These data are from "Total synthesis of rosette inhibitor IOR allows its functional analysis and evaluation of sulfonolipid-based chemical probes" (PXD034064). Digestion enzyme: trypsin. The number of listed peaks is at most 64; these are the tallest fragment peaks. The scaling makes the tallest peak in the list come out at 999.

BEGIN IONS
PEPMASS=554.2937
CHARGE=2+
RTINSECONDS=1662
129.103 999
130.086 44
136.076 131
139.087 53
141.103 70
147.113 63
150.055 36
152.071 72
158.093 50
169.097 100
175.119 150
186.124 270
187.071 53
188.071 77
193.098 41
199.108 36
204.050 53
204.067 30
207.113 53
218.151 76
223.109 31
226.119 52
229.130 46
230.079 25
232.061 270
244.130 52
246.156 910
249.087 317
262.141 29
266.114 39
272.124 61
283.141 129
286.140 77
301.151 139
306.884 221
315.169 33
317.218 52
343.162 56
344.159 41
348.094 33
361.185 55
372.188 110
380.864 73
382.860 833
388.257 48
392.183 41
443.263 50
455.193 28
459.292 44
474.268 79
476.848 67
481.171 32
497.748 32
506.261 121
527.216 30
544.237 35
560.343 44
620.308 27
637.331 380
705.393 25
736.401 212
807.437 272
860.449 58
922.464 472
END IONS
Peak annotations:
175.119,y(1)
246.156,y(2)
361.185,y(3)
474.268,y(4)
637.331,y(5)
736.401,y(6)
807.437,y(7)
922.464,y(8)
186.124,b(2)
301.151,b(3)
372.188,b(4)
158.093,y(1)-NH3
229.130,y(2)-NH3
344.159,y(3)-NH3
620.308,y(5)-NH3
169.097,b(2)-NH3
283.141,b(3)-H2O
187.071,internal-DA
244.130,internal-KD
286.140,internal-DAV
315.169,internal-KDA
392.183,internal-YLD
136.076,imm. Y
Best hit: GKDAVYLDAR
ID confidence: 0.99
Modifications: none
Chemical formula: C48H78N14O16
Calculated mass: 1106.5720 Da
Error: +0.7 ppm
Matched intensity: 46%
Bond coverage: 8 of 9
Source protein: Bifunctional aspartate kinase/homoserine dehydrogenase I (GCM10007049_22320, A0A918UQS6)
Species: Echinicola pacifica
Neutral mass: 1106.573 Da
Stretches of unproven order: G1-K2